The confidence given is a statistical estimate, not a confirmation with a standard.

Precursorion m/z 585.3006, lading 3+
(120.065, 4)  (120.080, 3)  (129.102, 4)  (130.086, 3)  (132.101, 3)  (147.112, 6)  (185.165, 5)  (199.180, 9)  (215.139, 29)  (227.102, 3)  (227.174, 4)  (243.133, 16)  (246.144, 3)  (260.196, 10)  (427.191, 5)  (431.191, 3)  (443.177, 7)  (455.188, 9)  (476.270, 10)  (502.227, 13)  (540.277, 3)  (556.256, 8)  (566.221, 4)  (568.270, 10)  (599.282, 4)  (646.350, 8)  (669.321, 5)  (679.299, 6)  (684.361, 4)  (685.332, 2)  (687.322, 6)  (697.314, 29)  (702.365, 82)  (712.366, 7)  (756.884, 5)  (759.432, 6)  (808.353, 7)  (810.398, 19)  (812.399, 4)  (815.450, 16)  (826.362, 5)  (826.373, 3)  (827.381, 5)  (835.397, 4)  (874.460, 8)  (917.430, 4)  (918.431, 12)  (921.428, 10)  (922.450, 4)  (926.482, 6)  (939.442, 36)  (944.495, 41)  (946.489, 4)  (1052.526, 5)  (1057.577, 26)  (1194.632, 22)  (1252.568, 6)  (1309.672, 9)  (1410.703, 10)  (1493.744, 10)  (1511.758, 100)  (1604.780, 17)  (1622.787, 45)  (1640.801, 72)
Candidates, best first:
* IETTDHIEIPESELK, 0.99
PTMs: none; Calculated monoisotopic mass: 1752.8782 Da; Precursor error: +1.0 ppm; Share of listed intensity explained: 78%; Cleavages seen: 12 of 14; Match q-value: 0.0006; Protein: Peptide chain release factor 2 (prfB, A0A2I1HZ15); Taxon: Schaalia odontolytica; Precursor neutral mass: 1752.880 Da; Specificity: one end was not made by the enzyme; Order not shown by the fragments: P10-E11, S12-E13
Peak identities:
(120.065, 4) [?]  (120.080, 3) [?]  (129.102, 4) [y1-H2O]  (130.086, 3) [y1-NH3]  (132.101, 3) [?]  (147.112, 6) [y1]  (185.165, 5) [?]  (199.180, 9) [?]  (215.139, 29) [a2]  (227.102, 3) [internal PE]  (227.174, 4) [?]  (243.133, 16) [b2]  (246.144, 3) [?]  (260.196, 10) [y2]  (427.191, 5) [?]  (431.191, 3) [?]  (443.177, 7) [internal PESE]  (455.188, 9) [internal TTDH]  (476.270, 10) [y4]  (502.227, 13) [?]  (540.277, 3) [?]  (556.256, 8) [internal PESEL]  (566.221, 4) [?]  (568.270, 10) [?]  (599.282, 4) [?]  (646.350, 8) [?]  (669.321, 5) [a6]  (679.299, 6) [b6-H2O]  (684.361, 4) [y6-H2O]  (685.332, 2) [?]  (687.322, 6) [?]  (697.314, 29) [b6]  (702.365, 82) [y6]  (712.366, 7) [?]  (756.884, 5) [?]  (759.432, 6) [?]  (808.353, 7) [?]  (810.398, 19) [b7]  (812.399, 4) [?]  (815.450, 16) [y7]  (826.362, 5) [?]  (826.373, 3) [?]  (827.381, 5) [?]  (835.397, 4) [?]  (874.460, 8) [?]  (917.430, 4) [?]  (918.431, 12) [?]  (921.428, 10) [b8-H2O]  (922.450, 4) [?]  (926.482, 6) [y8-H2O]  (939.442, 36) [b8]  (944.495, 41) [y8]  (946.489, 4) [?]  (1052.526, 5) [b9]  (1057.577, 26) [y9]  (1194.632, 22) [y10]  (1252.568, 6) [?]  (1309.672, 9) [y11]  (1410.703, 10) [y12]  (1493.744, 10) [y13-H2O]  (1511.758, 100) [y13]  (1604.780, 17) [?]  (1622.787, 45) [y14-H2O]  (1640.801, 72) [y14]

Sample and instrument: Source species: Schaalia odontolytica. The study asks how association with the ultrasmall epibiont Saccharibacteria (TM7) changes its host bacterium Schaalia odontolytica XH001 and its ability to induce periodontal inflammation. Cell wall proteomes of XH001 cultures with and without the TM7 epibiont (5 biological replicates each) were compared by nanoLC-MS/MS. Cells grown 24 h in BHI; SDS boiling, freeze-thaw and washes to purify cell walls; mutanolysin release of cell wall proteins; FASP trypsin digestion; C18 cleanup; nanoLC-MS/MS on Orbitrap Fusion. Sample details: material: cell wall; medium: brain heart infusion (BHI) broth; time: 24 h growth; extract: mutanolysin-released cell wall proteins. Enzyme used for proteolysis: trypsin. Spectrometer: Orbitrap Fusion.